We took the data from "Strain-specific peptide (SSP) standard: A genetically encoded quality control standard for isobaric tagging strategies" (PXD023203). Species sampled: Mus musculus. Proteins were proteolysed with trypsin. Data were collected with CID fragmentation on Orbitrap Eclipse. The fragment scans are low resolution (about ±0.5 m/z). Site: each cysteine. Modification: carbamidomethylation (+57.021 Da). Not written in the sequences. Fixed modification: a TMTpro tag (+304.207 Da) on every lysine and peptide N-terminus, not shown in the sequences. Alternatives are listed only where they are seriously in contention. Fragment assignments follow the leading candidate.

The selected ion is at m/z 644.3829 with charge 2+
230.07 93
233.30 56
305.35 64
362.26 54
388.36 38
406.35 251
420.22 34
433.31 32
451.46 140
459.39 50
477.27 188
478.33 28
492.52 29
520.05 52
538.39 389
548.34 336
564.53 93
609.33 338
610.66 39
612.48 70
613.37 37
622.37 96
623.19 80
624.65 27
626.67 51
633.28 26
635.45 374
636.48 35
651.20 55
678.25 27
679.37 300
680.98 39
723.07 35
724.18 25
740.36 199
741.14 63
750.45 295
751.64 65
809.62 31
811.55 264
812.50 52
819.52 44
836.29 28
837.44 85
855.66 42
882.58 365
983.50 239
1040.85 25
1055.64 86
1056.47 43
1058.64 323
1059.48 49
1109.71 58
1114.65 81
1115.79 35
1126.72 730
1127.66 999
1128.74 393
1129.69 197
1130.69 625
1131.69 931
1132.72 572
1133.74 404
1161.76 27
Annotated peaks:
- b1, 406.35
- y1, 451.46
- b2-H2O, 459.39
- b2, 477.27
- b2 M+1, 478.33
- y2, 538.39
- b3, 548.34
- y3, 609.33
- prec-H2O++, 635.45
- b4, 679.37
- y4, 740.36
- b5, 750.45
- b5 M+1, 751.64
- y5, 811.55
- y5 M+1, 812.50
- b6-H2O, 819.52
- b6, 837.44
- y6, 882.58
Interpretation: TAAMASK
Match probability: 99%
Could also be: none in contention
Molecular formula: C43[13C]14H100N10[15N]4O16S | Monoisotopic mass: 1286.7514 Da | Bond coverage: 6 of 6 | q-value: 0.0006 | Source protein: UDP-glucuronosyltransferase 3A1 (Ugt3a1, Q3UP75) | Species: Mus musculus | Neutral mass: 1286.751 Da